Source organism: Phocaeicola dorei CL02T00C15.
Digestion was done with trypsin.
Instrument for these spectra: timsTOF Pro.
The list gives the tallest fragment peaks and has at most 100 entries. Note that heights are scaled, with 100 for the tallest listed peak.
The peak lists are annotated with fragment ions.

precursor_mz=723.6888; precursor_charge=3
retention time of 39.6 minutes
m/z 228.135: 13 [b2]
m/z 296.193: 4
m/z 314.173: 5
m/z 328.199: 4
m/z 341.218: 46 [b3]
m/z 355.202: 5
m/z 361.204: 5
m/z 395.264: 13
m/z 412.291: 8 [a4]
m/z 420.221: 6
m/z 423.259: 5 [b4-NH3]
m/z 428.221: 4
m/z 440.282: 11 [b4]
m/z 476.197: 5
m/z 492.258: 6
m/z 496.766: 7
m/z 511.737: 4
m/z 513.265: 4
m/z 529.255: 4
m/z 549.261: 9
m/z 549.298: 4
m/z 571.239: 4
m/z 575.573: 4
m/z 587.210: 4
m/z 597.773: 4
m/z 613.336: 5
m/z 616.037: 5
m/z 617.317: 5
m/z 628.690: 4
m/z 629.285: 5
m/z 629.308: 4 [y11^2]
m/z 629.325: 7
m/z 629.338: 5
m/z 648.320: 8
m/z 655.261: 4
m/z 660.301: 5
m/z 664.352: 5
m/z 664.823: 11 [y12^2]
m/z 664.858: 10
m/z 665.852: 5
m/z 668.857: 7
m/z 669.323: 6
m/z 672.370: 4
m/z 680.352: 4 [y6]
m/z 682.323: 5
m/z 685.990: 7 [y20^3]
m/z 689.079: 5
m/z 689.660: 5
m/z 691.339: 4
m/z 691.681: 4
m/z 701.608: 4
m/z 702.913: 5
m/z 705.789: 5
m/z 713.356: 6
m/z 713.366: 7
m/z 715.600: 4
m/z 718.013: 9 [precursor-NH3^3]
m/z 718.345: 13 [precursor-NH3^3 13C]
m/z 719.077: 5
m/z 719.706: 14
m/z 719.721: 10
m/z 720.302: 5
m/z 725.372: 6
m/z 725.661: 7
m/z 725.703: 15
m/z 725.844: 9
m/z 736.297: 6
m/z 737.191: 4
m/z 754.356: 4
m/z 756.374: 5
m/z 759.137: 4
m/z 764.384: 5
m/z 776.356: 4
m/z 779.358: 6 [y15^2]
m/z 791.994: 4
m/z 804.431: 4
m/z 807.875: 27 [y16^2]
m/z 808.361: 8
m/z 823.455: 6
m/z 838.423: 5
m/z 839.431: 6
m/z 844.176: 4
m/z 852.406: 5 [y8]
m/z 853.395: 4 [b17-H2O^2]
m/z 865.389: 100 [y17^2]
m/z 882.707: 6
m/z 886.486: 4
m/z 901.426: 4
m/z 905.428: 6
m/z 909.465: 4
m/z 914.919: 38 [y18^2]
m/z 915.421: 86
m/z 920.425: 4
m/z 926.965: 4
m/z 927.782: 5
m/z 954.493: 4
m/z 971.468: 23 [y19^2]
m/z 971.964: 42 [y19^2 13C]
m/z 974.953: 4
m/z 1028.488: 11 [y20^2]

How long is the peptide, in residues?
Its length is 21 residues.

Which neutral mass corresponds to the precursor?
Using (m/z − 1.00728) × 3, the mass is 2168.045 Da.

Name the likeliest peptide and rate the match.
LNLVN(+0.98)GGGDAYNKGDYADALK
Certainty: 0.98